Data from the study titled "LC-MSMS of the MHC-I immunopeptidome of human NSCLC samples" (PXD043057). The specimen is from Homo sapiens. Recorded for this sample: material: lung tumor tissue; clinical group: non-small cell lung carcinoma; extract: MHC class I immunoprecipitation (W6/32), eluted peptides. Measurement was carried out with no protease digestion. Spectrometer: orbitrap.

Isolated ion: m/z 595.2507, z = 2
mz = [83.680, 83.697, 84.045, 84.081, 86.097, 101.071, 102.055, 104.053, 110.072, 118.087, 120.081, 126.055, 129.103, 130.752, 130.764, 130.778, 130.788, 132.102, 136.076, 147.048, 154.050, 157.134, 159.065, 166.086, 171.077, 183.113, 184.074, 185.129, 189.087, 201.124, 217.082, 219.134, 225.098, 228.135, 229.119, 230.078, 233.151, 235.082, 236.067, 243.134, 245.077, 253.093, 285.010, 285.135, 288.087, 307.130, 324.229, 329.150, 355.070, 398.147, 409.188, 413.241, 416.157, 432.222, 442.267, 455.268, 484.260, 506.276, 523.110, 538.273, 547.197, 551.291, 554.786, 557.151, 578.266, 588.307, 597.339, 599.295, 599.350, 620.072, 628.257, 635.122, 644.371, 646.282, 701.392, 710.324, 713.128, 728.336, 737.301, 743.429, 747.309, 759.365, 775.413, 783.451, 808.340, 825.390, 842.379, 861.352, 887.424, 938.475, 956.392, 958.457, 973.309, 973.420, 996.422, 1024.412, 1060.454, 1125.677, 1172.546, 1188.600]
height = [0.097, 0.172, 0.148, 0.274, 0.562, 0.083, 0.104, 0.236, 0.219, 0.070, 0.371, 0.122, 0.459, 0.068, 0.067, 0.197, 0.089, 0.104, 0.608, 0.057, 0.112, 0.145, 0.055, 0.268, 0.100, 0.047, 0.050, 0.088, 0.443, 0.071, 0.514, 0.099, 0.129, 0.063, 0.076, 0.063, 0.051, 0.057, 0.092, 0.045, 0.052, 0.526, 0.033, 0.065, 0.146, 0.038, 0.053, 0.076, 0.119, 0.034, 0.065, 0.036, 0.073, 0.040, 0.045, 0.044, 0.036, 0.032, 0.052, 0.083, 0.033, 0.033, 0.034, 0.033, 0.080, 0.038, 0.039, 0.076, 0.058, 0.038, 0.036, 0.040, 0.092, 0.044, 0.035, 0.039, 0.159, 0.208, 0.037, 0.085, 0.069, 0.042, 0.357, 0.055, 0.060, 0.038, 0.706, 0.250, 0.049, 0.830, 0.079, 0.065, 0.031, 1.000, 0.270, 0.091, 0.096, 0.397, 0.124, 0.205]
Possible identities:
  SEMNERNYF [near certain, 99%]
Mods: none
Explained intensity: 39%
Bonds covered: 7 of 8
Source protein: Procollagen-lysine,2-oxoglutarate 5-dioxygenase 2 (PLOD2, O00469)
Location: 474-482
Species: Homo sapiens
Precursor neutral mass: 1188.487 Da
Fragment ions: 166.086 (y1); 329.150 (y2); 599.295 (y4); 728.336 (y5); 842.379 (y6); 973.420 (y7); 217.082 (b2); 747.309 (b6); 861.352 (b7); 1024.412 (b8); 710.324 (y5-H2O); 956.392 (y7-NH3); 189.087 (a2); 996.422 (a8); 84.045 (immonium E-H2O); 102.055 (immonium E); 104.053 (immonium M); 120.081 (immonium F); 136.076 (immonium Y)